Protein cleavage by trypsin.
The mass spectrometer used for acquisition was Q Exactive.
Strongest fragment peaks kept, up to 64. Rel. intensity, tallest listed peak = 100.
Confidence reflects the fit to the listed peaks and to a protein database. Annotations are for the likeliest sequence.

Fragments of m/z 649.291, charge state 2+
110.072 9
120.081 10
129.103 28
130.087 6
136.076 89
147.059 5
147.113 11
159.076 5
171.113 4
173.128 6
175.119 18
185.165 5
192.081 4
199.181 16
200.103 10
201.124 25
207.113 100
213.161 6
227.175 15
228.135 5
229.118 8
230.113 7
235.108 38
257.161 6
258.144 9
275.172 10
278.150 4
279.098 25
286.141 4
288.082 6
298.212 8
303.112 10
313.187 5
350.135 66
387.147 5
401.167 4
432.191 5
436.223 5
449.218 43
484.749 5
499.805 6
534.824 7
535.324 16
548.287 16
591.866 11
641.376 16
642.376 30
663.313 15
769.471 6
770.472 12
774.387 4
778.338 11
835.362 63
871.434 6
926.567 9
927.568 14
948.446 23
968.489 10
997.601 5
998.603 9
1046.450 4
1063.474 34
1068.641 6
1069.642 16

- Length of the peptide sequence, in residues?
  It contains 11 residues.

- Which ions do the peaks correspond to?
  - y(1)-H2O, 129.103
- y(1)-NH3, 130.087
- imm(Y), 136.076
- y(1), 147.113
- internal LG, 171.113
- internal DL-CO, 201.124
- a(2), 207.113
- internal DL, 229.118
- b(2), 235.108
- y(2)-H2O, 257.161
- y(2)-NH3, 258.144
- y(2), 275.172
- internal YD, 279.098
- internal DLG, 286.141
- internal GDD, 288.082
- internal C[Propionamide]Q, 303.112
- b(3), 350.135
- internal DLGD, 401.167
- y(3)-NH3, 432.191
- y(3), 449.218
- y(4), 548.287
- y(5), 663.313
- y(6), 778.338
- y(7), 835.362
- y(8), 948.446
- y(9)-NH3, 1046.450
- y(9), 1063.474

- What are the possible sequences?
  AYDLGDDVC[Propionamide]QK [near certain]